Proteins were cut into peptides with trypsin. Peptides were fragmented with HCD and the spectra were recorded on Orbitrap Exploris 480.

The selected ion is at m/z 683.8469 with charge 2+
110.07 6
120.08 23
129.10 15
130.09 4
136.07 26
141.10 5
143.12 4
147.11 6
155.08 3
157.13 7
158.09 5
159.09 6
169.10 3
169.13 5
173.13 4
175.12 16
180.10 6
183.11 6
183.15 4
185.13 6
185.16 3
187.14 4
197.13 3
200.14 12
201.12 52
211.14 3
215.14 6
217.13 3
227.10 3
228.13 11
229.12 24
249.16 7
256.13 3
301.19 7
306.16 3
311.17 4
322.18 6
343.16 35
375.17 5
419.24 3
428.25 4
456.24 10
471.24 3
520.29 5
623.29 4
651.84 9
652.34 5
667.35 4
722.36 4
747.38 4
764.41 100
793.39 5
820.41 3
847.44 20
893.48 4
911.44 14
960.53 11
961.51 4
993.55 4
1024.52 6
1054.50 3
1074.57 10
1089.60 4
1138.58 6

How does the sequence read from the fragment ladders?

Taking the precursor at m/z 683.8469 with its charge of 2+, we get a neutral mass of 1365.679 Da.

y ladder from the C-terminus, baseline water + proton = 19.018:
y1 175.12: +156.10 = R
y2 306.16: +131.04 = M
y3 419.24: +113.08 = L/I
y4 520.29: +101.05 = T
y5 667.35: +147.06 = F
y6 764.41: +97.06 = P
y7 911.44: +147.03 = M(+15.99)
y8 1024.52: +113.08 = L/I
y9 1138.58: +114.06 = N
Subtract the last y ion from the whole peptide (MH+): 228.11 = a mass that would fit D + L/I, or E + V, or M + P

b series (read from the N-terminus; start 1.007, a proton):
b2 229.12: +228.11 = a mass that would fit D + L/I, or E + V, or M + P
b3 343.16: +114.04 = N
b4 456.24: +113.08 = L/I

The steps fix <228.11>NLM(+15.99)PFTLMR, where a mass stands for residues that they leave open. Read L as L or I.

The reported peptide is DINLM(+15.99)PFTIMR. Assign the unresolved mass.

DI accounts for the 228.11 gap (calc. 228.111).
Total: 1365.678 Da calculated, 1365.679 Da from the precursor.

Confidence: very strong, 99%
Peaks accounted for: {"764.41": "y6", "201.12": "a2", "343.16": "b3", "229.12": "b2", "120.08": "immonium F", "847.44": "y7-CH4SO", "175.12": "y1", "911.44": "y7", "200.14": "internal-IN-CO", "960.53": "y8-CH4SO", "228.13": "internal-IN", "1074.57": "y9-CH4SO", "456.24": "b4", "651.84": "p-CH4SO 2+", "215.14": "internal-TI", "1138.58": "y9", "1024.52": "y8", "520.29": "y4", "375.17": "internal-NLM(+15.99)", "158.09": "y1-NH3", "667.35": "y5", "747.38": "y6-NH3", "187.14": "internal-TI-CO", "428.25": "a4", "197.13": "internal-TI-H2O", "306.16": "y2", "419.24": "y3"}